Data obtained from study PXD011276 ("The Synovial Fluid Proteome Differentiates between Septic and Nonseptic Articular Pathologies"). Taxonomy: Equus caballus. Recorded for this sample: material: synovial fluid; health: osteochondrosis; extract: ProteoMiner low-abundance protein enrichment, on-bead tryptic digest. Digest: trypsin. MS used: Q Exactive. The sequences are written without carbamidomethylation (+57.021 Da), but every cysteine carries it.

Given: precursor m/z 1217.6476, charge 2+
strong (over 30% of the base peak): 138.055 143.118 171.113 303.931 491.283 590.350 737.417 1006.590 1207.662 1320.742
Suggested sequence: GIEAGSEDLEILSNGLVFVSSGLK
How sure: strong
PTMs: none; Chemical formula: C107H176N26O38; Calculated monoisotopic mass: 2433.2639 Da; Precursor error: +6.9 ppm; Bond coverage: 7 of 23; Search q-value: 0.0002; Species: Equus caballus; Neutral mass: 2433.281 Da
Explained peaks: 491.283 (y(5)), 590.350 (y(6)), 737.417 (y(7)), 1006.590 (y(10)), 1207.662 (y(12)), 1320.742 (y(13)), 171.113 (b(2)), 143.118 (a(2))